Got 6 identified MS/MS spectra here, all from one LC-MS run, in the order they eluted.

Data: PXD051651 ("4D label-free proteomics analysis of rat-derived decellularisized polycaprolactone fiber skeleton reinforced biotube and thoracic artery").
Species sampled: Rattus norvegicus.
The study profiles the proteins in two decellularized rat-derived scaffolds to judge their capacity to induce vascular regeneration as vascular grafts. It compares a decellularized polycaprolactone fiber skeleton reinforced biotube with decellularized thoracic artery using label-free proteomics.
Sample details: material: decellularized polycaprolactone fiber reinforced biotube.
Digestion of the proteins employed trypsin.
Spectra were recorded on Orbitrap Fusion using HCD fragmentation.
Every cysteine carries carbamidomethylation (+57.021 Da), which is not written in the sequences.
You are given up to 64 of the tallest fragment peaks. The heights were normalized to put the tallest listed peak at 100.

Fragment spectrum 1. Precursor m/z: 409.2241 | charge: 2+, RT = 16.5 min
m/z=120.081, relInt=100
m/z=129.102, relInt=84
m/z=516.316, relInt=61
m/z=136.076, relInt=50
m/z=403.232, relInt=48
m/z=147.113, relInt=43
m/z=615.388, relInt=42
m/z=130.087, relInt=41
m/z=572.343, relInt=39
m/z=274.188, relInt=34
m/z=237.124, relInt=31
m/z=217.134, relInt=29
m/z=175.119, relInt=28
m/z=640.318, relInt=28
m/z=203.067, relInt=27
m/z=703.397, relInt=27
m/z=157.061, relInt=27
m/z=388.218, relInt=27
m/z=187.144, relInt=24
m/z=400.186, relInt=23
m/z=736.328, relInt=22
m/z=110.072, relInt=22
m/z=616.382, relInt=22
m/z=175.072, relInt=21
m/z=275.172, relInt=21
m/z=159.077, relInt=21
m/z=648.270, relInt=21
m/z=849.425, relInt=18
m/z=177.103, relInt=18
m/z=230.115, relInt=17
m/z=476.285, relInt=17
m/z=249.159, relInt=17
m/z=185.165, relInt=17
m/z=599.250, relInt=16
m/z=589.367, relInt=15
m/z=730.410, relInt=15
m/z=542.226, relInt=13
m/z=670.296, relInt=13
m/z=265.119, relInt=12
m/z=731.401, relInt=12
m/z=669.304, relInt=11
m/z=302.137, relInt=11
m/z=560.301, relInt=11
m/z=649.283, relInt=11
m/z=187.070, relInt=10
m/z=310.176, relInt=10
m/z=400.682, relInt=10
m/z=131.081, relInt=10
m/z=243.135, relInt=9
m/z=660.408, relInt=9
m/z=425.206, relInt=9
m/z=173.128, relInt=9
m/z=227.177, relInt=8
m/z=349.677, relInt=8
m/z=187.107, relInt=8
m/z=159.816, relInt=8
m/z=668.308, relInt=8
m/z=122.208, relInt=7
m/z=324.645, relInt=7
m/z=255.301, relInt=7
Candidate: SDVIEVR, firm, 99%
Modifications: none | Explained intensity: 21% | Bond coverage: 6 of 6
What each peak is: 175.07 = a2; 175.12 = y1; 203.07 = b2; 274.19 = y2; 302.14 = b3; 403.23 = y3; 516.32 = y4; 615.39 = y5; 730.41 = y6
Probably co-isolated: TGALTLSR [z=2] - 159.08 = b2; 230.12 = b3; 476.29 = y4; 589.37 = y5; 660.41 = y6

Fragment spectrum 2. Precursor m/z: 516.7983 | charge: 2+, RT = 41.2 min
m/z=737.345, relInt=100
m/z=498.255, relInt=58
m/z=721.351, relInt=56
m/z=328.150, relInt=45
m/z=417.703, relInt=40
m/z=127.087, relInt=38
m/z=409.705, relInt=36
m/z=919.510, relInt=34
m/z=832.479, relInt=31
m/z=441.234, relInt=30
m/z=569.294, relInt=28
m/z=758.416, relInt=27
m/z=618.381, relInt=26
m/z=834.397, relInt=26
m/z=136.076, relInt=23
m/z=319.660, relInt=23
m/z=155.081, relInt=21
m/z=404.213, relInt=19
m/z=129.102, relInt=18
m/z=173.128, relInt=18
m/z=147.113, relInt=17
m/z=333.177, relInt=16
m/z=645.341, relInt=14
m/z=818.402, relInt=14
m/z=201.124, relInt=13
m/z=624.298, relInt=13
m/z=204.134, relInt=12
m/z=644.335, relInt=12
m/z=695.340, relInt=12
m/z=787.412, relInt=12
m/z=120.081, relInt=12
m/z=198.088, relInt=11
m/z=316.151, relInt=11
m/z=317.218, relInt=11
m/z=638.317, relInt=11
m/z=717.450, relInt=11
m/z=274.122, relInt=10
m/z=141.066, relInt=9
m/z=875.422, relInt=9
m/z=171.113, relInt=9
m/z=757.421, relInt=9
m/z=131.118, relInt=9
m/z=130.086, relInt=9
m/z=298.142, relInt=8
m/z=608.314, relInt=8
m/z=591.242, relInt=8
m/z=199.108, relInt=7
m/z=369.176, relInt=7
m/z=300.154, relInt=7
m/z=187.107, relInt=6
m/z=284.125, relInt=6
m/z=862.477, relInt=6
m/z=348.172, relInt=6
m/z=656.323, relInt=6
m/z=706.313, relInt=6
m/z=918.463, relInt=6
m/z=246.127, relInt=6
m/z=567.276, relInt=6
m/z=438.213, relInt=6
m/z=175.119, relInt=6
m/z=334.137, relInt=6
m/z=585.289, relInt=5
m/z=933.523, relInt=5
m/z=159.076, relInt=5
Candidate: LSDVSTIIGK, firm, 99%
Modifications: none | Explained intensity: 21% | Bond coverage: 7 of 9
What each peak is: 129.10 = y1-H2O; 130.09 = y1-NH3; 147.11 = y1; 173.13 = a2; 187.11 = y2-NH3; 201.12 = b2; 204.13 = y2; 298.14 = b3-H2O; 316.15 = b3; 317.22 = y3; 585.29 = b6-H2O; 618.38 = y6; 717.45 = y7; 832.48 = y8; 919.51 = y9

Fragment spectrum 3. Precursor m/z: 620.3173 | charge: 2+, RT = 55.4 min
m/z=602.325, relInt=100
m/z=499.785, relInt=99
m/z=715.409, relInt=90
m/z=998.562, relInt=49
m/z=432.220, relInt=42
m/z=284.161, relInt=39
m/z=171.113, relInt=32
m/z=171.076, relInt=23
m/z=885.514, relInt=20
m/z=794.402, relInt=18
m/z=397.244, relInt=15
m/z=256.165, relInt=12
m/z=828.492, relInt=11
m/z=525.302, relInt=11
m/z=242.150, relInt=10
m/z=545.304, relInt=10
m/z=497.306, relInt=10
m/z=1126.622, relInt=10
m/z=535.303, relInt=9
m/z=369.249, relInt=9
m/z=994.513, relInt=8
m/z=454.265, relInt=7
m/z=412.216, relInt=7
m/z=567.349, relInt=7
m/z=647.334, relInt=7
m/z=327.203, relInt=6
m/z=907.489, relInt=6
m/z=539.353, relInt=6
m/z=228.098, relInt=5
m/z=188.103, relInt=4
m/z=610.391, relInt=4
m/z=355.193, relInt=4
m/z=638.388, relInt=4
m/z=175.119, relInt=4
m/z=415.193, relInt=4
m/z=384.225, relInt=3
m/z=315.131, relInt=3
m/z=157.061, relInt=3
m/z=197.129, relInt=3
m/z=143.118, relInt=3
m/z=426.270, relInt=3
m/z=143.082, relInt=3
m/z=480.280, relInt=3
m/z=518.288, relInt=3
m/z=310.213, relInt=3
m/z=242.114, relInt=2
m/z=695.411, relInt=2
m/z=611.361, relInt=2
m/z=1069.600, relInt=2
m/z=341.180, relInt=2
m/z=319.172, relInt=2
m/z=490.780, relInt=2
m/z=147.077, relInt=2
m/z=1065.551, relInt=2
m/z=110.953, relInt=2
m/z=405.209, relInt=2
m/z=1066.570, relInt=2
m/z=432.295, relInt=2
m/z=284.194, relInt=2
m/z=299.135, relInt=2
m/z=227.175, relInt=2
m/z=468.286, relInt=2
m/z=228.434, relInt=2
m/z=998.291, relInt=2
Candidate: SSASLFEITER, good, 90%
Modifications: none | Explained intensity: 8% | Bond coverage: 8 of 10
What each peak is: 147.08 = a2; 157.06 = b2-H2O; 175.12 = y1; 228.10 = b3-H2O; 315.13 = b4-H2O; 405.21 = y3; 518.29 = y4; 647.33 = y5; 794.40 = y6; 907.49 = y7; 994.51 = y8; 1065.55 = y9

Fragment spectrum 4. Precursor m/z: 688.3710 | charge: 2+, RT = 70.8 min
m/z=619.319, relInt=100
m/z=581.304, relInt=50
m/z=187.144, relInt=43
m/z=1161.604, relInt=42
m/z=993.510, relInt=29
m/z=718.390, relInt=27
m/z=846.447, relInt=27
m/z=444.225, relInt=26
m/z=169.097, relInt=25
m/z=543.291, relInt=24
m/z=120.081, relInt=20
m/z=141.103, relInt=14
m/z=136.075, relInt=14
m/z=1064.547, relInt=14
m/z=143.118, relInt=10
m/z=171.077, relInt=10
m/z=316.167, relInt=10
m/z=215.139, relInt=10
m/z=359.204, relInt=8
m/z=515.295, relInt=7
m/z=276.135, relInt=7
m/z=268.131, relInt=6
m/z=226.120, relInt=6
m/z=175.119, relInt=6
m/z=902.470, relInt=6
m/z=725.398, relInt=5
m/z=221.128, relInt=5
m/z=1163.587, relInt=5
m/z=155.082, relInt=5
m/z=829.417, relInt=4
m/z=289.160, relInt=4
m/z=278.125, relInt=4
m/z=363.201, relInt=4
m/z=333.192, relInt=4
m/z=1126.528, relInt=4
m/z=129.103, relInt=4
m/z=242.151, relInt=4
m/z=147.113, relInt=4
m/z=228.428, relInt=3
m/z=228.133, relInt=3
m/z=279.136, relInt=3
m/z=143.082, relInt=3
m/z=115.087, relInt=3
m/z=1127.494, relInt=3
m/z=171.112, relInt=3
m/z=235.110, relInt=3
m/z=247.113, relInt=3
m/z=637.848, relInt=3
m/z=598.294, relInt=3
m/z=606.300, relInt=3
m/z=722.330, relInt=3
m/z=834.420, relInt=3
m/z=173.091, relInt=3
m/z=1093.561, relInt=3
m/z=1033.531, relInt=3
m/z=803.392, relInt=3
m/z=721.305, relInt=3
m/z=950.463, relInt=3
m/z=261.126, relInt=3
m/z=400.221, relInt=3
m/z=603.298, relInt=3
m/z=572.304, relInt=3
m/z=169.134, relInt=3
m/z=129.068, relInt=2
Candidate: TLPAFQVPYPSR, firm, 99%
Modifications: none | Explained intensity: 76% | Bond coverage: 9 of 11
What each peak is: 120.08 = Imm-F; 136.08 = Imm-Y; 141.10 = internal PA-CO; 169.10 = internal PA; 175.12 = y1; 187.14 = a2; 215.14 = b2; 228.13 = internal QV; 276.14 = internal FQ; 316.17 = internal PAF; 359.20 = y3; 444.23 = internal PAFQ; 543.29 = internal PAFQV; 572.30 = y10-H2O²⁺; 581.30 = y10²⁺; 619.32 = y5; 637.85 = y11²⁺; 718.39 = y6; 829.42 = y7-NH3; 846.45 = y7; 993.51 = y8; 1064.55 = y9; 1161.60 = y10

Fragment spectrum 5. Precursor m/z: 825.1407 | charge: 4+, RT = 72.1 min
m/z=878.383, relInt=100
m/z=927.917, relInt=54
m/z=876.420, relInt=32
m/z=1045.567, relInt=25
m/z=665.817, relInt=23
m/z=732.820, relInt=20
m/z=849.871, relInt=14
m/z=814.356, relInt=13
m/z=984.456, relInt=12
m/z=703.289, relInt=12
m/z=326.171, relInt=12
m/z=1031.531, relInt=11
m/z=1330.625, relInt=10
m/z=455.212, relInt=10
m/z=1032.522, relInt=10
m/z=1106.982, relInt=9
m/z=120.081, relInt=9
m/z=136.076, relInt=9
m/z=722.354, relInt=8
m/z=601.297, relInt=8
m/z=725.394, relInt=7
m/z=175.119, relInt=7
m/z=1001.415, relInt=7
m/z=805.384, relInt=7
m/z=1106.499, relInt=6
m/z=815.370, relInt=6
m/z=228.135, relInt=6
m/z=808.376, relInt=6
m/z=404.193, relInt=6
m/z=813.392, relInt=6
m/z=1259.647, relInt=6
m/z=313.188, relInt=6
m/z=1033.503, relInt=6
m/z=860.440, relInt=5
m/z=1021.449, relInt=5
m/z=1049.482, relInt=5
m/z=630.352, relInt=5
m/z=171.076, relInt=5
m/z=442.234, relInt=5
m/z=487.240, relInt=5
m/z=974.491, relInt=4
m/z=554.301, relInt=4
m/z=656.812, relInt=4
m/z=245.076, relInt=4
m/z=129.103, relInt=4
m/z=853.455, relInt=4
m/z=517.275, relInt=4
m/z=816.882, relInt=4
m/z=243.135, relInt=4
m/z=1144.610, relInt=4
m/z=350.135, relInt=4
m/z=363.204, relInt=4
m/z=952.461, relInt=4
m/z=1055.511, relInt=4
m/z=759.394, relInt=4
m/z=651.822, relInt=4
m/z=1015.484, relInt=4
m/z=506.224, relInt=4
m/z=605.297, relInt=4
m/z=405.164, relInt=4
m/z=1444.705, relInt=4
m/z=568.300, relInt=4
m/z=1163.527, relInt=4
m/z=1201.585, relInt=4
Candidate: LGVHDGPEAPLDELVGAYPNYNEEEEERR, good, 90%
Modifications: none | Explained intensity: 61% | Bond coverage: 12 of 28
What each peak is: 136.08 = Imm-Y; 175.12 = y1; 228.14 = internal VGA; 243.14 = internal EL; 245.08 = internal DE; 326.17 = internal PLD; 455.21 = internal PLDE; 487.24 = b10²⁺; 568.30 = internal PLDEL; 601.30 = b12²⁺; 656.81 = b13-H2O²⁺; 665.82 = b13²⁺; 722.35 = b14²⁺; 732.82 = y11²⁺; 805.38 = b8; 814.36 = y12²⁺; 849.87 = y13²⁺; 876.42 = b9; 878.38 = y14²⁺; 927.92 = y15²⁺; 984.46 = y16²⁺; 1106.50 = y18²⁺; 1201.59 = b12; 1330.63 = b13

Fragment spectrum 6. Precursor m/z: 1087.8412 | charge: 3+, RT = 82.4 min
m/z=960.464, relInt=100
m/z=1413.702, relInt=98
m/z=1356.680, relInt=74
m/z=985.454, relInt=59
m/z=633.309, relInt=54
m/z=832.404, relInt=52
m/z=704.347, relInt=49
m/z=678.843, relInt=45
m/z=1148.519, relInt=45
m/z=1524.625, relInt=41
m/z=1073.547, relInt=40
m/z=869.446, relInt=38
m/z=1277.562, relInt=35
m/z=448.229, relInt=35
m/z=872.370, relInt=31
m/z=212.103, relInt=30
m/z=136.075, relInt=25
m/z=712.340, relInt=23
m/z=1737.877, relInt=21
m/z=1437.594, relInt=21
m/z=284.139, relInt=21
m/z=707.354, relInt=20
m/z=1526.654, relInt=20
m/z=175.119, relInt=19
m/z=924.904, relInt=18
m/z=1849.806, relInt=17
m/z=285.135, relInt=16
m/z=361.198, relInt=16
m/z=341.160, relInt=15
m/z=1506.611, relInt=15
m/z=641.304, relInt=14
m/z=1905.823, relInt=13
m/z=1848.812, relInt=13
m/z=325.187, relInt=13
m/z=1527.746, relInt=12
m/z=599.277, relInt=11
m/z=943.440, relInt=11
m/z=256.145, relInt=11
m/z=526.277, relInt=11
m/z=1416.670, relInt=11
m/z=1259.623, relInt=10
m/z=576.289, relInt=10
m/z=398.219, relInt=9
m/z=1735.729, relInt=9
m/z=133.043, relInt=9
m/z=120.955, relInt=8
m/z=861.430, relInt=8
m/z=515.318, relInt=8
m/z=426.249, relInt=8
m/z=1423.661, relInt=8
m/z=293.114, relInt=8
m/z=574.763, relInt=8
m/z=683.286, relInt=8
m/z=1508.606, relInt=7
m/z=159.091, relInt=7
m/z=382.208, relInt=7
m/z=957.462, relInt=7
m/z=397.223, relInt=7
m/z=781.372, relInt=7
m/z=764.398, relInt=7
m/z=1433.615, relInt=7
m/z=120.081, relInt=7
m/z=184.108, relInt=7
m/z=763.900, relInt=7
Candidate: HFIQDACLYECSPNLGPWIQQAGQSWR, firm, 99%
Modifications: only the fixed ones | Explained intensity: 91% | Bond coverage: 24 of 26
What each peak is: 120.08 = Imm-F; 133.04 = Imm-C(cam); 136.08 = Imm-Y; 159.09 = Imm-W; 175.12 = y1; 184.11 = internal PN-CO; 212.10 = internal PN; 256.15 = internal PW-CO; 284.14 = internal PW; 285.14 = b2; 293.11 = internal YE; 325.19 = internal PNL; 341.16 = internal GPW; 361.20 = y2; 382.21 = internal PNLG; 397.22 = internal PWI; 398.22 = b3; 448.23 = y3; 526.28 = b4; 574.76 = b9²⁺; 576.29 = y4; 633.31 = y5; 641.30 = b5; 678.84 = y11²⁺; 704.35 = y6; 707.35 = y12²⁺; 712.34 = b6; 763.90 = y13²⁺; 764.40 = y13²⁺ iso1; 832.40 = y7; 869.45 = y15²⁺; 872.37 = b7; 924.90 = b15²⁺; 943.44 = y8-NH3; 957.46 = a8; 960.46 = y8; 985.45 = b8; 1073.55 = y9; 1148.52 = b9; 1259.62 = y10; 1277.56 = b10; 1356.68 = y11; 1413.70 = y12; 1437.59 = b11; 1506.61 = b12-H2O; 1524.63 = b12; 1735.73 = b14; 1737.88 = y15; 1848.81 = b15; 1849.81 = b15 iso1; 1905.82 = b16